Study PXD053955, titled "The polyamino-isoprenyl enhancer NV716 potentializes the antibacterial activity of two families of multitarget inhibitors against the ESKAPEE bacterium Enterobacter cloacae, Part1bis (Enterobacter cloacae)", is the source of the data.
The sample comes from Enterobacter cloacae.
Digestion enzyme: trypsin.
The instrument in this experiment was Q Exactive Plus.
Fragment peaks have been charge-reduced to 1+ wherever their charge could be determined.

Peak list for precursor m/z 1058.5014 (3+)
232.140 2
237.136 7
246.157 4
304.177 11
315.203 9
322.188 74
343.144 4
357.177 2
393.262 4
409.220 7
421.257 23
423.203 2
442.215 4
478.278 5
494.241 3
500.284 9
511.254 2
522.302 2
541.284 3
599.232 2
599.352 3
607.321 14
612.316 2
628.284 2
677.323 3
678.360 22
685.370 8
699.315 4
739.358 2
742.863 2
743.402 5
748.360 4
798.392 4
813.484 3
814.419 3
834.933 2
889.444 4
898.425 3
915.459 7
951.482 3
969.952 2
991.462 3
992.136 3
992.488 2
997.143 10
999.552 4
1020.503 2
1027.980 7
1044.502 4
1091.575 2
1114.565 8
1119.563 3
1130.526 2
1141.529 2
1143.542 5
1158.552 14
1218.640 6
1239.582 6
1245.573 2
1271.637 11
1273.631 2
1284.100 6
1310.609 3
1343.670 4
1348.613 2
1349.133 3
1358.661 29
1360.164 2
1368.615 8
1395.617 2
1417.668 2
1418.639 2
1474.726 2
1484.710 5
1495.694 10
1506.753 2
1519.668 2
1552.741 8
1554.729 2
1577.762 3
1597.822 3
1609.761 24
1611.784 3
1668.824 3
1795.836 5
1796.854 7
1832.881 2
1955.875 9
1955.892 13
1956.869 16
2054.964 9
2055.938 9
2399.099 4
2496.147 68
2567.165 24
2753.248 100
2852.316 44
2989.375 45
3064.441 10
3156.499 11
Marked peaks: {"2753.248": "y24", "322.188": "b3", "2496.147": "y21", "2989.375": "y26", "2852.316": "y25", "1358.661": "y11", "1609.761": "y14", "2567.165": "y22", "421.257": "b4", "678.360": "b7", "1956.869": "y16 isotope", "1158.552": "y9", "607.321": "b6", "304.177": "b3-H2O", "1271.637": "y10", "1955.875": "y16", "2054.964": "y17", "1368.615": "y24-NH3 2+", "1552.741": "y13", "685.370": "y5", "237.136": "internal HV", "1796.854": "y15 isotope", "409.220": "y3", "915.459": "y7", "1027.980": "y17 2+", "1218.640": "b12", "1284.100": "y22 2+", "1239.582": "y21-H2O 2+", "1795.836": "y15", "478.278": "b5", "393.262": "a4", "442.215": "internal PNMV", "2399.099": "y20", "246.157": "y2", "748.360": "y12 2+", "343.144": "internal PNM", "1044.502": "y8", "1119.563": "b11", "541.284": "internal PNMVV", "898.425": "y15 2+", "814.419": "y6", "1020.503": "b10", "511.254": "internal YLYA", "1348.613": "y23 2+", "1141.529": "y9-NH3", "1417.668": "y25-H2O 2+", "423.203": "internal HVGE", "357.177": "internal INE", "522.302": "y4", "739.358": "y12-H2O 2+", "1091.575": "a11"}
Sequence: ALHVGEAPNMVVC(cam)WGGHSINETEYLYAR
Posterior probability: 99%
Alternatives: n/a
Modifications: carbamidomethylation on C13; Chemical formula: C140H209N39O42S2; Theoretical neutral mass: 3172.4859 Da; Error: -1.1 ppm; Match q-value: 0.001; Precursor neutral mass: 3172.482 Da